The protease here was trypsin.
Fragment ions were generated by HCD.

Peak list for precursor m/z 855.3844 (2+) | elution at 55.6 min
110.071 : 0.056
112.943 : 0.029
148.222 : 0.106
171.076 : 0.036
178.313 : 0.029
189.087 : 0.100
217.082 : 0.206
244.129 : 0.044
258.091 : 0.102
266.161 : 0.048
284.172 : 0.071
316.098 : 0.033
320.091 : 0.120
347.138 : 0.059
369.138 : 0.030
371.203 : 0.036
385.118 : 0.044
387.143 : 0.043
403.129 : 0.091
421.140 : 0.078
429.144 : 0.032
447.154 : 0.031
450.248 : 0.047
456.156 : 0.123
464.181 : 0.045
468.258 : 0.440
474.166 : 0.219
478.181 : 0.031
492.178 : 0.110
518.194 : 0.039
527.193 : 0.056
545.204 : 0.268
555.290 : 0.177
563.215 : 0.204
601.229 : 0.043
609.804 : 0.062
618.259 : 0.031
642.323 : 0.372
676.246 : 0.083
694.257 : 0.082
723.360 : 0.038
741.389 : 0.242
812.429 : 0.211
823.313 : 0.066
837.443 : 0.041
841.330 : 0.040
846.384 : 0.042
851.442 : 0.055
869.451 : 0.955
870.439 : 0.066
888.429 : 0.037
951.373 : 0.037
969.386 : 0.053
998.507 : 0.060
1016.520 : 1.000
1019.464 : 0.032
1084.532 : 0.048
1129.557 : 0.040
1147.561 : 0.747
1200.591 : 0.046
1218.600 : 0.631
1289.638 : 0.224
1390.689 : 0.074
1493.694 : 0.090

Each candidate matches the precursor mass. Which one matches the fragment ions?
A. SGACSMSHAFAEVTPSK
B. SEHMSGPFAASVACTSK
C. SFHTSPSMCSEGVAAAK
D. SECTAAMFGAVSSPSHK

SECTAAMFGAVSSPSHK, labeled D. Matching the b and y ions to the spectrum gives 0 for A, 2 for B, 0 for C and 23 for D.

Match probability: 99%
Peak annotations:
* 110.071 = H immonium
* 189.087 = a2
* 217.082 = b2
* 244.129 = TAA internal
* 266.161 = y2-H2O
* 284.172 = y2
* 320.091 = b3
* 347.138 = CTAA internal
* 371.203 = y3
* 403.129 = b4-H2O
* 421.140 = b4
* 450.248 = y4-H2O
* 464.181 = a5
* 468.258 = y4
* 474.166 = b5-H2O
* 492.178 = b5
* 545.204 = b6-H2O
* 555.290 = y5
* 563.215 = b6
* 609.804 = y12^2
* 642.323 = y6
* 676.246 = b7-H2O
* 694.257 = b7
* 741.389 = y7
* 812.429 = y8
* 823.313 = b8-H2O
* 841.330 = b8
* 846.384 = parent-H2O^2
* 851.442 = y9-H2O
* 869.451 = y9
* 951.373 = b10-H2O
* 969.386 = b10
* 998.507 = y10-H2O
* 1016.520 = y10
* 1129.557 = y11-H2O
* 1147.561 = y11
* 1200.591 = y12-H2O
* 1218.600 = y12
* 1289.638 = y13
* 1390.689 = y14
* 1493.694 = y15